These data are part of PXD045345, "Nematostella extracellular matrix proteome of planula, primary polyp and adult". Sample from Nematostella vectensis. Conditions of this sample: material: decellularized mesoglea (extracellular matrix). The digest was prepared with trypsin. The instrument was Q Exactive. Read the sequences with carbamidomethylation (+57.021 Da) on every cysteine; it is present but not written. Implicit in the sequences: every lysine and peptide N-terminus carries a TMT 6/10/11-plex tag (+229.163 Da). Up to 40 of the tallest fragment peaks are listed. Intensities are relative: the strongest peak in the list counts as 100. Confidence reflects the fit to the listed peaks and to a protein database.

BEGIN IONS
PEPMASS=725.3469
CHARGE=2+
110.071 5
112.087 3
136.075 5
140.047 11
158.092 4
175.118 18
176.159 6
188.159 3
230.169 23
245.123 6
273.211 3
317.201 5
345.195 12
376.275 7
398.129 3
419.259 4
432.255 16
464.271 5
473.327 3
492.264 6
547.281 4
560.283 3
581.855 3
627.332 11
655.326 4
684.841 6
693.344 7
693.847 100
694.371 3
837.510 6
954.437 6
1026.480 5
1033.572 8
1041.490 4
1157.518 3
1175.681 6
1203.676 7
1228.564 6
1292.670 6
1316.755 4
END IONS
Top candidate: DFYM[Oxidation]TDAVSR (confident, 99%)
Elemental formula: C60[13C]4H97N14[15N]O21S
Calculated mass: 1448.6809 Da
Error: -1.1 ppm
Explained intensity: 40%
Bonds covered: 6 of 9
Measured neutral mass: 1448.679 Da
Fragment assignments:
m/z 112.087: imm R-NH3
m/z 136.075: imm Y
m/z 158.092: y1-NH3
m/z 175.118: y1
m/z 230.169: intact tag
m/z 245.123: y2-NH3
m/z 317.201: a1
m/z 345.195: b1
m/z 432.255: y4
m/z 464.271: a2
m/z 492.264: b2
m/z 547.281: y5
m/z 627.332: a3
m/z 655.326: b3
m/z 693.344: p-CH4SO(2+)
m/z 954.437: b6-CH4SO
m/z 1041.490: y9-CH4SO